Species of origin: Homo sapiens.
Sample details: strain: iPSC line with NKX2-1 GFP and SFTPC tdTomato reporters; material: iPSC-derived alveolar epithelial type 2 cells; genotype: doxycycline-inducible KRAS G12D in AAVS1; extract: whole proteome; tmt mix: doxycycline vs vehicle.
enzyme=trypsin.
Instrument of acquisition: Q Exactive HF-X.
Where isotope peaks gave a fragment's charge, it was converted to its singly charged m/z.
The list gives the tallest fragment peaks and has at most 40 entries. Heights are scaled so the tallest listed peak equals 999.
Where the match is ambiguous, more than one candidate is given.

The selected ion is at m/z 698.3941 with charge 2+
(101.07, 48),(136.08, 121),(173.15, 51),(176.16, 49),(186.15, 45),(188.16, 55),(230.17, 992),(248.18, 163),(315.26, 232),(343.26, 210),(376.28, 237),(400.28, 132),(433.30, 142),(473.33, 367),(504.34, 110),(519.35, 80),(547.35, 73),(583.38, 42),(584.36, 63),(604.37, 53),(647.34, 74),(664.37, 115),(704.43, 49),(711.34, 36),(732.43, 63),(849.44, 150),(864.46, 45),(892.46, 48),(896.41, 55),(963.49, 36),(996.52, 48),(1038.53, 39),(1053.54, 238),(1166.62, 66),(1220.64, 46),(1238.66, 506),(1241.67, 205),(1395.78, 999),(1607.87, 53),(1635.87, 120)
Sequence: [TMT6plex]-IGFGQC[Carbamidomethyl]AGK[TMT6plex]
ID confidence: 0.99
PTMs: a TMT 6/10/11-plex tag on the N-terminus, carbamidomethylation on C6 and a TMT 6/10/11-plex tag on K9
Chemical formula: C56[13C]8H104N14[15N]2O16S
Precursor mass error: -0.7 ppm
Share of listed intensity explained: 67%
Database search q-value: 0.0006
From protein: Fumarylacetoacetase (FAH, P16930)
Location: 403-411
Organism: Homo sapiens
Order not fixed by the main ion series: none
Marked peaks:
101.07	immonium Q
230.17	tag ion
315.26	a1
343.26	b1
376.28	y1
400.28	b2
433.30	y2
504.34	y3
519.35	a3
547.35	b3
604.37	b4
647.34	y4-17
664.37	y4
704.43	a5
732.43	b5
849.44	y6
864.46	a6
892.46	b6
963.49	b7
996.52	y7
1053.54	y8
1395.78	precursor